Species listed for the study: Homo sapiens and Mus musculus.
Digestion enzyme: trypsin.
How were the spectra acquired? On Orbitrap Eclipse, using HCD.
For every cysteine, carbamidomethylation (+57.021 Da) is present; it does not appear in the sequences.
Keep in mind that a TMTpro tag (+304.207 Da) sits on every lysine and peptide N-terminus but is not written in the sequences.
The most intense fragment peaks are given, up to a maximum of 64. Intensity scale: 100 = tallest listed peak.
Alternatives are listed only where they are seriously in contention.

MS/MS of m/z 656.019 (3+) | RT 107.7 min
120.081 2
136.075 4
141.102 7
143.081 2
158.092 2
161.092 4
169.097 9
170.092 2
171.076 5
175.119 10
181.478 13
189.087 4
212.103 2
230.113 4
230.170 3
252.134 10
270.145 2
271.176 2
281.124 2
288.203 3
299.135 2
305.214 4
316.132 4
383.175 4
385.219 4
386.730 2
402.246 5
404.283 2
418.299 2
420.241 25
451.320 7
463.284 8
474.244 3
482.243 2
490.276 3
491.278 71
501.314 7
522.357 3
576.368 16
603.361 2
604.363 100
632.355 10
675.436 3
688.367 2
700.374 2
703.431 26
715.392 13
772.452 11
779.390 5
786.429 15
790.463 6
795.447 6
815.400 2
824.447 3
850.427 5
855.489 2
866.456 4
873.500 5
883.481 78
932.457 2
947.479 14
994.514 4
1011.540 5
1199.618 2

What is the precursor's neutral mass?
Taking the proton mass 1.00728 off the m/z and then multiplying by 3 gives 1965.035 Da.

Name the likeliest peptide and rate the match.
DAIVSTQPAM[+15.9949]MVNLR
Certainty: probable, 95%

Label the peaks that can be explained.
  141.10 internal PA-CO
  158.09 y1-NH3
  161.09 internal ST-CO
  169.10 internal PA
  171.08 internal ST-H2O
  175.12 y1
  189.09 internal ST
  212.10 internal TQ-H2O
  230.11 internal TQ
  271.18 y2-NH3
  288.20 y2
  305.21 cleaved tag
  316.13 internal PAM[+15.9949]
  385.22 y3-NH3
  402.25 y3
  420.24 b1
  463.28 a2
  474.24 y8(2+)
  491.28 b2
  501.31 y4
  576.37 a3
  604.36 b3
  632.36 y5
  675.44 a4
  703.43 b4
  715.39 y6-CH4SO
  772.45 b5-H2O
  779.39 y6
  786.43 y7-CH4SO
  790.46 b5
  850.43 y7
  873.50 b6-H2O
  883.48 y8-CH4SO
  947.48 y8
  1011.54 y9-CH4SO
  1199.62 y11-CH4SO

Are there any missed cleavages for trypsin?
No missed cleavages.